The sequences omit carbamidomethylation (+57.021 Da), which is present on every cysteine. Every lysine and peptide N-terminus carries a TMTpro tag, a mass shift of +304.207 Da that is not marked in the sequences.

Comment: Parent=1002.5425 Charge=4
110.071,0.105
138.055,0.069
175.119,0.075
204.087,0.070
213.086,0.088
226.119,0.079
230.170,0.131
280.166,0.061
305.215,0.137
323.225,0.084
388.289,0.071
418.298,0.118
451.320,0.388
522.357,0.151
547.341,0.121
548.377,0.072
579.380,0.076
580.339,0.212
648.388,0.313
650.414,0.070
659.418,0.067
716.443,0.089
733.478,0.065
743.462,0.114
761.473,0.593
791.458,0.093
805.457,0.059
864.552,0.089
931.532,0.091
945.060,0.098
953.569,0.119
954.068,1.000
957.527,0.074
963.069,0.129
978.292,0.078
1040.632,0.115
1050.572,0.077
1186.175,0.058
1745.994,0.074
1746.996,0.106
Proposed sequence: LETLPLS(+79.97)PGSGAEPDTKPVFHTLTNGHAK
Confidence in the match: 80%
Close rivals: LETLPLSPGS(+79.97)GAEPDTKPVFHTLTNGHAK - 5%
The peaks do not settle the modification site.
Taxon: Homo sapiens
Annotated peaks (top candidate):
110.071,0.105 [immonium H]
138.055,0.069 [none]
175.119,0.075 [none]
204.087,0.070 [none]
213.086,0.088 [internal PD]
226.119,0.079 [none]
230.170,0.131 [none]
280.166,0.061 [none]
305.215,0.137 [whole tag]
323.225,0.084 [none]
388.289,0.071 [none]
418.298,0.118 [b1]
451.320,0.388 [y1]
522.357,0.151 [y2]
547.341,0.121 [b2]
548.377,0.072 [none]
579.380,0.076 [none]
580.339,0.212 [none]
648.388,0.313 [b3]
650.414,0.070 [none]
659.418,0.067 [y3]
716.443,0.089 [y4]
733.478,0.065 [a4]
743.462,0.114 [b4-H2O]
761.473,0.593 [b4]
791.458,0.093 [none]
805.457,0.059 [none]
864.552,0.089 [none]
931.532,0.091 [y6]
945.060,0.098 [none]
953.569,0.119 [none]
954.068,1.000 [none]
957.527,0.074 [none]
963.069,0.129 [none]
978.292,0.078 [none]
1040.632,0.115 [b7-H3PO4]
1050.572,0.077 [none]
1186.175,0.058 [y16++]
1745.994,0.074 [none]
1746.996,0.106 [none]

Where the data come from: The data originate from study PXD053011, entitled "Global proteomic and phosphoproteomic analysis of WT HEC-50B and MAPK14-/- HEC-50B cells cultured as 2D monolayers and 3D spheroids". Organism of origin: Homo sapiens. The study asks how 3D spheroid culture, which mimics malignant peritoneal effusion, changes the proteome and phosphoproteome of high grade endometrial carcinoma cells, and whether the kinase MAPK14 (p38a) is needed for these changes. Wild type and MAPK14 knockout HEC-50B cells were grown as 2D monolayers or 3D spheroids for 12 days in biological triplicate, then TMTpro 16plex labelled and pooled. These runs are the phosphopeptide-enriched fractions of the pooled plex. Conditions of this sample: strain: HEC-50B; material: cells; time: 12 days culture; extract: phosphopeptides (Fe-NTA enrichment); mixed conditions: wild type and MAPK14 knockout, 2D monolayer and 3D spheroid; fraction: 4. Digested with trypsin. Run on Orbitrap Exploris 480, fragmented with HCD.